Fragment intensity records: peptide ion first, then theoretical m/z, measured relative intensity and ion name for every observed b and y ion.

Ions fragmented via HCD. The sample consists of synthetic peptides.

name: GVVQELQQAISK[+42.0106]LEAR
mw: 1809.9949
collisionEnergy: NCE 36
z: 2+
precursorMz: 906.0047
mz: [929.54,1185.66,1057.60,1298.74,858.50,745.42,658.39,488.28,1427.79,175.12,246.16,157.10,375.20]
abundance: [1.00,0.92,0.87,0.87,0.84,0.81,0.47,0.42,0.41,0.38,0.38,0.16,0.11]
ann: ["y8","y10","y9","y11","y7","y6","y5","y4","y12","y1","y2","b2","y3"]

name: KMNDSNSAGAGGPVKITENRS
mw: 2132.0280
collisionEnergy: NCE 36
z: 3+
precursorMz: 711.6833
mz: [719.37,606.28,847.46,376.19,643.35,822.92,1002.97,937.45,1157.63,505.24,722.38,1043.58,1090.46,424.24,579.32,678.87,1285.69,489.21,522.30,880.43,614.84,905.38,1100.61,550.81,777.32,779.40,946.53,260.14,690.29,976.42,1228.66,1356.72,106.05,262.15,374.19,389.16,453.19,488.71,517.22,576.24,764.38]
abundance: [1.00,0.88,0.60,0.47,0.26,0.26,0.23,0.21,0.21,0.19,0.19,0.19,0.19,0.16,0.16,0.16,0.16,0.14,0.14,0.14,0.12,0.12,0.12,0.09,0.09,0.09,0.09,0.07,0.07,0.07,0.07,0.07,0.05,0.05,0.05,0.05,0.05,0.05,0.05,0.05,0.05]
ann: ["y6","y5","y7","y3","y13^2","y17^2","y20^2","y19^2","y11","y4","y15^2","y9","b12","y7^2","y11^2","y14^2","y13","b4","y9^2","y18^2","y12^2","b9","y10","y10^2","b7","y16^2","y8","b2","b6","b10","y12","y14","y1","y2","b3","b7^2","b9^2","b10^2","b11^2","b5","b16^2"]

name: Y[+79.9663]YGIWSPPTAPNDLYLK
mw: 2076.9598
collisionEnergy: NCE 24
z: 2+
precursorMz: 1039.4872
mz: [1228.66,1315.69,850.32,577.21,763.29,1501.77,862.47,464.12,1131.60,933.50,614.83,407.10,1216.51,260.20,423.26,536.34]
abundance: [1.00,0.34,0.28,0.26,0.18,0.18,0.15,0.09,0.09,0.07,0.06,0.04,0.04,0.02,0.02,0.02]
ann: ["y11","y12","b6","b4","b5","y13","y7","b3","y10","y8","y11^2","b2","b10","y2","y3","y4"]

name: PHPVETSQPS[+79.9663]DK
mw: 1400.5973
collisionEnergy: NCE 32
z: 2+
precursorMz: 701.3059
mz: [235.12,1167.49,876.42,526.19,332.17,584.25,661.33,971.37,262.14,431.24,560.28,973.47]
abundance: [1.00,0.31,0.07,0.05,0.02,0.02,0.02,0.02,0.01,0.01,0.01,0.01]
ann: ["b2","y10","b8","y4","b3","y10^2","b6","y8","y2","b4","b5","b9"]

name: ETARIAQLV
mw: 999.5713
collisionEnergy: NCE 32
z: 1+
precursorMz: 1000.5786
mz: [871.54,458.24,883.50,770.42,642.36,571.32,699.45,231.10,231.17,359.23]
abundance: [1.00,0.70,0.54,0.49,0.35,0.18,0.14,0.11,0.09,0.09]
ann: ["y8","b4","b8","b7","b6","b5","y6","b2","y2","y3"]

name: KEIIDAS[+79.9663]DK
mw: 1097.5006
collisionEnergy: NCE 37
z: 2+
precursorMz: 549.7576
mz: [147.11,371.23,258.14,262.14,599.34,484.31,841.37,615.20,670.38]
abundance: [1.00,0.94,0.76,0.53,0.47,0.24,0.12,0.06,0.06]
ann: ["y1","b3","b2","y2","b5","b4","y7","y5","b6"]

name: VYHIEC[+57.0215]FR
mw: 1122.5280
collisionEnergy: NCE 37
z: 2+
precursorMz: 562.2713
mz: [724.34,611.26,431.21,861.40,400.20,482.22,175.12,512.74,322.19,1024.47,263.14]
abundance: [1.00,0.72,0.60,0.37,0.25,0.19,0.14,0.06,0.04,0.04,0.02]
ann: ["y5","y4","y6^2","y6","b3","y3","y1","y7^2","y2","y7","b2"]

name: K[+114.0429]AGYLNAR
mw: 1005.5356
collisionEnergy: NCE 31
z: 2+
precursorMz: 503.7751
mz: [693.37,764.40,473.28,314.18,636.35,360.20,175.12,246.16,371.20,534.27,647.35]
abundance: [1.00,0.50,0.15,0.10,0.09,0.08,0.05,0.04,0.02,0.02,0.01]
ann: ["y6","y7","y4","b2","y5","y3","y1","y2","b3","b4","b5"]

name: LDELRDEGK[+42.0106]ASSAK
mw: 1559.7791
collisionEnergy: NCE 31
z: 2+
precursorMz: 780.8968
mz: [666.84,602.32,147.11,1098.54,1169.58,305.18,1414.68,218.15,392.21,1256.61,549.77,1343.64,463.25,871.42,690.38,742.37,585.29,934.45,724.35,819.42,358.16,229.12,627.35,928.44,471.24,633.36]
abundance: [1.00,0.48,0.41,0.35,0.34,0.33,0.32,0.30,0.30,0.27,0.24,0.23,0.22,0.18,0.16,0.16,0.13,0.13,0.12,0.10,0.09,0.05,0.05,0.04,0.03,0.03]
ann: ["y12^2","y11^2","y1","b9","b10","y3","b13","y2","y4","b11","b9^2","b12","y5","b7","y7","b6","b10^2","y9","y13^2","y8","b3","b2","b5","b8","b4","y6"]

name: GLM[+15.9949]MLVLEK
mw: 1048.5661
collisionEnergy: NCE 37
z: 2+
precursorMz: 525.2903
mz: [389.24,171.11,147.11,488.31,276.16,732.43,601.39,318.15,879.47,449.19,562.27,440.24]
abundance: [1.00,0.75,0.71,0.70,0.59,0.59,0.54,0.42,0.25,0.06,0.04,0.02]
ann: ["y3","b2","y1","y4","y2","y6","y5","b3","y7","b4","b5","y7^2"]

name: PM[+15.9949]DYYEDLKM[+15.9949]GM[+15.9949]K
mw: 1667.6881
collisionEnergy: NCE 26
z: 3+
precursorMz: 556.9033
mz: [370.20,930.32,712.81,786.32,245.10,523.19,626.30,498.21,686.25,360.12,147.11,427.71,815.29,655.29,313.65,854.41,573.76,1043.40,351.17,492.23,688.28,739.38,761.80,983.45]
abundance: [1.00,0.50,0.38,0.28,0.19,0.17,0.15,0.13,0.13,0.10,0.09,0.09,0.09,0.08,0.07,0.07,0.05,0.04,0.02,0.02,0.02,0.02,0.02,0.02]
ann: ["y6^2","b7","y11^2","y12^2","b2","b4","y5","y4","b5","b3","y1","y7^2","b6","y10^2","y5^2","y7","y9^2","b8","y3","y8^2","b11^2","y6","b12^2","y8"]

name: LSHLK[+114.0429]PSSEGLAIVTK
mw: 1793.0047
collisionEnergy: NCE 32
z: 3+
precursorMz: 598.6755
mz: [701.46,338.18,531.35,693.40,347.23,248.16,451.27,917.53,830.50,460.31,1101.61,147.11,551.31,1004.56,644.43,201.12,667.86,672.38,395.73,439.25,840.97,547.29,575.80,632.34,482.76,877.49,1150.59,964.52]
abundance: [1.00,0.68,0.61,0.61,0.52,0.50,0.41,0.39,0.36,0.33,0.33,0.32,0.26,0.20,0.19,0.18,0.17,0.13,0.12,0.11,0.10,0.09,0.08,0.08,0.07,0.06,0.05,0.04]
ann: ["y7","b3","y5","b5","y3","y2","b4","y9","y8","y4","y11","y1","y11^2","y10","y6","b2","b12^2","y12^2","b6^2","b7^2","y15^2","b9^2","b10^2","b11^2","b8^2","b7","b10","b8"]

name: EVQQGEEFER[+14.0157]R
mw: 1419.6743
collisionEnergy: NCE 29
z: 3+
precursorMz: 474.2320
mz: [468.73,596.79,532.76,375.70,311.18,345.24,646.32,175.12,440.22,229.12,173.12,621.35]
abundance: [1.00,0.80,0.75,0.12,0.09,0.07,0.07,0.06,0.06,0.05,0.03,0.01]
ann: ["y7^2","y9^2","y8^2","y5^2","y4^2","y2","y10^2","y1","y6^2","b2","y2^2","y4"]